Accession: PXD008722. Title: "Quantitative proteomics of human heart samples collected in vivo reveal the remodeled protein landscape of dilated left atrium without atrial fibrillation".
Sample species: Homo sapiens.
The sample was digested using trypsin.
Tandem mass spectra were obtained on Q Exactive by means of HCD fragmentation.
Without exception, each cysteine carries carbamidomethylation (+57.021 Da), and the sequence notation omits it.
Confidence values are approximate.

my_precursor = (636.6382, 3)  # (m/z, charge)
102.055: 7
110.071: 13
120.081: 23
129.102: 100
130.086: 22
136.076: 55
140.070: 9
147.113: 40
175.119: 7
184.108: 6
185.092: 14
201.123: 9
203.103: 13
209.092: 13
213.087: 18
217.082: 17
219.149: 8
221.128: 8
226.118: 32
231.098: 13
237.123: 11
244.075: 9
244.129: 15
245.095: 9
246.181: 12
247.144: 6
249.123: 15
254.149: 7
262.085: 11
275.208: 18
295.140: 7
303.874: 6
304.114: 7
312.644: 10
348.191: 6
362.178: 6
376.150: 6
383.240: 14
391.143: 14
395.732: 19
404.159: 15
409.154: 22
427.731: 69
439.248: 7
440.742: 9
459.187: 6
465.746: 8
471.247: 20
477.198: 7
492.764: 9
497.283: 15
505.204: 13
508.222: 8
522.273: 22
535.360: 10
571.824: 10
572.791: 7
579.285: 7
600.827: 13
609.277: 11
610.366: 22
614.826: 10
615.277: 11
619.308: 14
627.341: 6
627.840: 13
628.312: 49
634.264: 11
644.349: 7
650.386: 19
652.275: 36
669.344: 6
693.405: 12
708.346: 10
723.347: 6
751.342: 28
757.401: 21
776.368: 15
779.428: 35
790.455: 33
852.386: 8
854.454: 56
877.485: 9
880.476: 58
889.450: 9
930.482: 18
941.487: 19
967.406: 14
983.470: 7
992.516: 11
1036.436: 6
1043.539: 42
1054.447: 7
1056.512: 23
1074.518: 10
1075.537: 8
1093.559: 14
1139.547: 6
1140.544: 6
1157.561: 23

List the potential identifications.
DKCTFVTDSPM[+15.9949]LNHVK
Confidence: near certain

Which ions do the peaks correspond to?
imm H at 110.071, imm F at 120.081, y1-H2O+ at 129.102, y1-NH3+ at 130.086, y1+ at 147.113, b2-H2O+ at 226.118, b2+ at 244.129, y2+ at 246.181, int TDS at 304.114, int TFV at 348.191, y3+ at 383.240, int CTF-H2O at 391.143, y7-CH4SO++ at 395.732, b3+ at 404.159, int CTF at 409.154, y7++ at 427.731, y8-CH4SO++ at 439.248, y8++ at 471.247, y4+ at 497.283, b4+ at 505.204, int CTFV at 508.222, y10++ at 579.285, int PM[+15.9949]LNH at 609.277, y5+ at 610.366, b5-H2O+ at 634.264, b5+ at 652.275, y6-CH4SO+ at 693.405, int PM[+15.9949]LNHV at 708.346, a6+ at 723.347, b6+ at 751.342, y6+ at 757.401, y7-CH4SO+ at 790.455, b7+ at 852.386, y7+ at 854.454, y8-CH4SO+ at 877.485, y8+ at 941.487, y9-CH4SO+ at 992.516, b9-H2O+ at 1036.436, b9+ at 1054.447, y9+ at 1056.512, y10-CH4SO+ at 1093.559, y10-H2O+ at 1139.547, y10-NH3+ at 1140.544, y10+ at 1157.561

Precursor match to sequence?
Calc. m/z 636.6378, error +0.6 ppm.